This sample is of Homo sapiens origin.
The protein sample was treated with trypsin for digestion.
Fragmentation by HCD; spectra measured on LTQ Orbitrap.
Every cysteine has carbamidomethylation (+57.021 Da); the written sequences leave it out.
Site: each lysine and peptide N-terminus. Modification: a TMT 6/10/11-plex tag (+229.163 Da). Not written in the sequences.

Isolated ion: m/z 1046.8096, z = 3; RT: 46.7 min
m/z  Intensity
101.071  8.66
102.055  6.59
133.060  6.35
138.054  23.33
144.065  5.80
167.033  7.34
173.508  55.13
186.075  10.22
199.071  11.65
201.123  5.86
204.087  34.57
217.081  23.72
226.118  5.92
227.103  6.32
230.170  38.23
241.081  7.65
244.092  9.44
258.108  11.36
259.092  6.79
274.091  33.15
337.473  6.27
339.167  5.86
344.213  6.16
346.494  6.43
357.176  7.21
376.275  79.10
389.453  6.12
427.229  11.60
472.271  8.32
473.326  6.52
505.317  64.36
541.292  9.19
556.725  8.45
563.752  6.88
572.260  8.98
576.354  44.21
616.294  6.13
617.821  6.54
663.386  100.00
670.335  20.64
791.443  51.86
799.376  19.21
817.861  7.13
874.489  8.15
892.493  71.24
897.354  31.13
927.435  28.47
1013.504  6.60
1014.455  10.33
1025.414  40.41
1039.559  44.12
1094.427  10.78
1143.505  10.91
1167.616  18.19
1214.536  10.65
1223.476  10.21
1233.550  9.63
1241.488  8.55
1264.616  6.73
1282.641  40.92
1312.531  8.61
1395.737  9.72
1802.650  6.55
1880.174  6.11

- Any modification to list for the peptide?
  Yes, the following: phosphorylation on S3.

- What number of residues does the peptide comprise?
  Residue count: 23.

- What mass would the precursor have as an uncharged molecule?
  3137.407 Da, the result of (m/z minus 1.00728) times 3.

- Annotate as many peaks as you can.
  376.28 -> y1+ +K; 505.32 -> y2+ +E; 576.35 -> y3+ +A; 663.39 -> y4+ +S; 791.44 -> y5+ +Q; 892.49 -> y6+ +T; 1039.56 -> y7+ +F; 1167.62 -> y8+ +Q; 1282.64 -> y9+ +D; 1395.74 -> y10+ +L; 344.21 -> b1+ +N; 472.27 -> b2+ +Q; 897.35 -> b5+ +S(+79.97)EE; 1025.41 -> b6+ +Q; 1241.49 -> b8+ +SE; 1312.53 -> b9+ +A; 874.49 -> y6-H2O+; 541.29 -> b3-H3PO4+; 670.34 -> b4-H3PO4+; 799.38 -> b5-H3PO4+; 927.44 -> b6-H3PO4+; 1094.43 -> b7-H2O+; 1143.51 -> b8-H3PO4+; 1223.48 -> b8-H2O+; 1214.54 -> b9-H3PO4+; 199.07 -> int. SE-H2O; 217.08 -> int. SE; 241.08 -> int. EE-H2O; 244.09 -> int. DQ; 258.11 -> int. EQ; 259.09 -> int. EE; 357.18 -> int. QLD; 101.07 -> imm Q; 102.06 -> imm E; 230.17 -> intact tag

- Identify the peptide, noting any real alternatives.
  - NQS(+79.97)EEQSEASSEQLDQFTQSAEK 99%

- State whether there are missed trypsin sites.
  None.

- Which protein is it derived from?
  Soluble lamin-associated protein of 75 kDa (FAM169A, Q9Y6X4), residues 609 to 631.